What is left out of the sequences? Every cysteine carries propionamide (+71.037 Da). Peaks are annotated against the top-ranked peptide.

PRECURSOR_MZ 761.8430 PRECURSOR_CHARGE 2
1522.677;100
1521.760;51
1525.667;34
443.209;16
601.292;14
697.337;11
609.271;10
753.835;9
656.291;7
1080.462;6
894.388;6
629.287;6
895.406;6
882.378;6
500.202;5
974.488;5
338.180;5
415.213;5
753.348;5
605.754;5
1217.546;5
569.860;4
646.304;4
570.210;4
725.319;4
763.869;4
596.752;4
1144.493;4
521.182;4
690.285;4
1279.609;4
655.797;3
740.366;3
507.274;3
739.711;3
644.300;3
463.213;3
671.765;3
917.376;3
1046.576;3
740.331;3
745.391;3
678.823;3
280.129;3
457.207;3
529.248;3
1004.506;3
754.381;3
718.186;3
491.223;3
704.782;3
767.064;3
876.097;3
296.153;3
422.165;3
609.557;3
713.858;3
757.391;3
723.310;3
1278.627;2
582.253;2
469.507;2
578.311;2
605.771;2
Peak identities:
  894.388 y(8)
  1080.462 y(9)
  1217.546 y(10)
  609.271 y(10)++
  443.209 b(4)
  629.287 b(5)
  1144.493 b(10)
  500.202 b(9)-NH3++
  415.213 a(4)
  601.292 a(5)
  1522.677 precursor
Candidates:
#1 GTFHWSGNEQMTK 0.90
Modified residues: none; Monoisotopic mass: 1521.6671 Da; Precursor error: +2.9 ppm; Explained intensity: 39%; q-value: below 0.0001; Protein match: Methionine adenosyltransferase 2 subunit beta (MAT2B, Q9NZL9); Position in protein: 246-258; Measured neutral mass: 1521.671 Da

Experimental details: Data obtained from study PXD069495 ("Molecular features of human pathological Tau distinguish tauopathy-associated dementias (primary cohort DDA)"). The analysed material came from Homo sapiens. Sample details: material: cerebral cortex; clinical group: Alzheimer disease; extract: sarkosyl-insoluble fraction. Cleavage enzyme: trypsin. The mass spectrometer used for acquisition was timsTOF Pro.